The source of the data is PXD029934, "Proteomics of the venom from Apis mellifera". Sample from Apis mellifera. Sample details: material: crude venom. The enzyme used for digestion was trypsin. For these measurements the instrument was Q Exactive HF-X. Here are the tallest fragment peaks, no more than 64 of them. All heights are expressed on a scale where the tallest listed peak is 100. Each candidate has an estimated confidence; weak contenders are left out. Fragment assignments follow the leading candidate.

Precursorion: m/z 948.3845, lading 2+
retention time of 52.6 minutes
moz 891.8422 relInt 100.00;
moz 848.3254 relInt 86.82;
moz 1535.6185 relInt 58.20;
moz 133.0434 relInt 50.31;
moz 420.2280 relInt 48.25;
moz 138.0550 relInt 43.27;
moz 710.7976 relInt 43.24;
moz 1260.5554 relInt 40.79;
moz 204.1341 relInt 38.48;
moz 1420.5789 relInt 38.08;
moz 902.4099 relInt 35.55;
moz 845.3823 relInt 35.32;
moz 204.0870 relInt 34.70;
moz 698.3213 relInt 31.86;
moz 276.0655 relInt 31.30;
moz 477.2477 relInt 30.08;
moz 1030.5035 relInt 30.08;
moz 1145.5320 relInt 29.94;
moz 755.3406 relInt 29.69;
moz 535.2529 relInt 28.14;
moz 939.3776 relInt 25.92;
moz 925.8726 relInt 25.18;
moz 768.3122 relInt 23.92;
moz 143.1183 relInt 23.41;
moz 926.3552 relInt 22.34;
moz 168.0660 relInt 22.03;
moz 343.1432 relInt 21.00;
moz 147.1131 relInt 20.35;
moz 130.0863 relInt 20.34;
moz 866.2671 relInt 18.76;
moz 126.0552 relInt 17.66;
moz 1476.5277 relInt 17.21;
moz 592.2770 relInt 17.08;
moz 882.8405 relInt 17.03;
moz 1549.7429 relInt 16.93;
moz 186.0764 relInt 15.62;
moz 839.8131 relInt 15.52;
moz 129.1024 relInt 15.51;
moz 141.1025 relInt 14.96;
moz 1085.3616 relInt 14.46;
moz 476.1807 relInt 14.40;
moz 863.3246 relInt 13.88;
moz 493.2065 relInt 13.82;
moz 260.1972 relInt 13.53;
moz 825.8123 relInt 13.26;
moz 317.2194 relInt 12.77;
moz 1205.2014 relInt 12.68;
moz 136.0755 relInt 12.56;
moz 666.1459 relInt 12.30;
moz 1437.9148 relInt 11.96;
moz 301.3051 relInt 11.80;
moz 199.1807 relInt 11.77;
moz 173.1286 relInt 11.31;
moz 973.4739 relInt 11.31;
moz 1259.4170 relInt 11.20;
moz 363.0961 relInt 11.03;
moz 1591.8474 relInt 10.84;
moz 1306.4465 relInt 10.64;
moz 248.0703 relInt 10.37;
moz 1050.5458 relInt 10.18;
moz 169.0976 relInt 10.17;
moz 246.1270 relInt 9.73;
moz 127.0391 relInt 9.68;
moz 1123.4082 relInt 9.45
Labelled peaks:
- 147.1131: y(1)+ +K
- 260.1972: y(2)+ +L
- 420.2280: y(3)+ +C(+57.02)
- 592.2770: y(4)+ +D(+57.02)
- 755.3406: y(5)+ +Y
- 902.4099: y(6)+ +F
- 1030.5035: y(7)+ +K
- 1145.5320: y(8)+ +D
- 1260.5554: y(9)+ +D
- 1420.5789: y(10)+ +C(+57.02)
- 710.7976: y(10)++
- 1535.6185: y(11)+ +D
- 768.3122: y(11)++
- 848.3254: y(12)++ +C(+57.02)
- 891.8422: y(13)++ +S
- 476.1807: b(4)+
- 866.2671: b(7)+ +C(+57.02)DD
- 129.1024: y(1)-H2O+
- 130.0863: y(1)-NH3+
- 839.8131: y(12)-NH3++
- 882.8405: y(13)-H2O++
- 343.1432: b(3)-H2O+
- 173.1286: a(2)+
- 939.3776: precursor-H2O++
- 248.0703: internal SC(+57.02)
- 276.0655: internal C(+57.02)D
- 363.0961: internal SC(+57.02)D
- 133.0434: Imm-C(cam)
- 136.0755: Imm-Y
Leading candidate: LSC(+57.02)DC(+57.02)DDKFYD(+57.02)C(+57.02)LK (confidence 0.65) or LSC(+57.02)DC(+57.02)DDK(+57.02)FYDC(+57.02)LK (confidence 0.05)
Positional isomers that this scan does not fully resolve.